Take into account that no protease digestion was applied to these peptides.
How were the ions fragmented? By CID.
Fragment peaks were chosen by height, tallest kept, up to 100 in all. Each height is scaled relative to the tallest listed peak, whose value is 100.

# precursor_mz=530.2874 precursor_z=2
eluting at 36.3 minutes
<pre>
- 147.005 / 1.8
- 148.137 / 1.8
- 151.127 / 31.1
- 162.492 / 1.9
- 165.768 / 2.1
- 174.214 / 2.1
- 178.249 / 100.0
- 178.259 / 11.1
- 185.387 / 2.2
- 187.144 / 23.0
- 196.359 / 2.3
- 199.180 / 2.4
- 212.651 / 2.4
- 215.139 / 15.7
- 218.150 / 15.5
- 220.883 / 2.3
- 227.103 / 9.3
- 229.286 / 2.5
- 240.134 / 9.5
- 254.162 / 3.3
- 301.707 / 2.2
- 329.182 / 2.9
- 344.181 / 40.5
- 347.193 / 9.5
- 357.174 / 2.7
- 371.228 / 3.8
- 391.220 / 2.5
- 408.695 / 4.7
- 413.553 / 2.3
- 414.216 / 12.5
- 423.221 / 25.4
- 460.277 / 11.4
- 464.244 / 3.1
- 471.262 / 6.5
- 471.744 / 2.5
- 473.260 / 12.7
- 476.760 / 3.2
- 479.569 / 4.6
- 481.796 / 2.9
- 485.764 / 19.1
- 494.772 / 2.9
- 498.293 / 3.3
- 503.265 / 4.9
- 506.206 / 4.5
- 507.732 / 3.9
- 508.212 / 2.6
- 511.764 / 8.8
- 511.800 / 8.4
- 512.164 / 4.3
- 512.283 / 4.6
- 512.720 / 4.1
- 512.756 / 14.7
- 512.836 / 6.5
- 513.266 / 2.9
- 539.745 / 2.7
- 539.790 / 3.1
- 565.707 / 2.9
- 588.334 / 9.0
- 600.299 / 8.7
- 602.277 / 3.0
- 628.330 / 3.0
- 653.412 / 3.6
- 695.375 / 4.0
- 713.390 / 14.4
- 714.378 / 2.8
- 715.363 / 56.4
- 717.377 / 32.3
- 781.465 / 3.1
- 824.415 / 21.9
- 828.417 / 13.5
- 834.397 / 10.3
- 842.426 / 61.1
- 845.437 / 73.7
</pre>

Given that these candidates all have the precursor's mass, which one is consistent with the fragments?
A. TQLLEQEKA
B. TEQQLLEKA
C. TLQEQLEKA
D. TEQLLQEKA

C
b and y ions matched to peaks: 6 for A, 7 for B, 12 for C and 6 for D.

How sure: 99%
Matched peaks: a2 187.144, b2 215.139, y2 218.150, y3-H2O 329.182, y3 347.193, int LEK 371.228, y7-H2O(2+) 414.216, y7(2+) 423.221, y4 460.277, b8-H2O(2+) 476.760, b8(2+) 485.764, y5 588.334, b5 600.299, b6-H2O 695.375, b6 713.390, y6 717.377, b7-H2O 824.415, y7-NH3 828.417, b7 842.426, y7 845.437